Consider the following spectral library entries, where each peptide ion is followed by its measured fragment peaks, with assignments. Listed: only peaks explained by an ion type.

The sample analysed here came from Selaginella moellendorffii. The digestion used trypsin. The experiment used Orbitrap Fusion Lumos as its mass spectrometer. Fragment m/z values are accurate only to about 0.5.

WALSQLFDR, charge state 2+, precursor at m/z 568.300
258.11=26 <b2> / 290.37=8 <y2> / 371.32=14 <b3> / 437.27=18 <y3> / 532.48=6 <y4-H2O> /
550.50=42 <y4> / 678.49=16 <y5> / 765.56=65 <y6> / 766.56=26 <y6 M+1> / 878.70=100 <y7> /
879.67=27 <y7 M+1> / 949.82=19 <y8> / 950.68=7 <y8 M+1> / 961.71=5 <b8>
Estimated confidence: almost certain, 99%

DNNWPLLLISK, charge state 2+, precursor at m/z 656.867
344.24=5 <b3> / 460.47=14 <y4> / 485.43=7 <y8²⁺> / 502.35=16 <a4> / 530.33=25 <b4> /
531.42=7 <b4 M+1> / 542.44=4 <y9²⁺> / 648.32=50 <p-H2O²⁺> / 783.66=100 <y7> / 784.79=29 <y7 M+1> /
949.66=4 <b8-NH3> / 966.73=4 <b8> / 969.76=20 <y8>
Estimated confidence: almost certain, 99%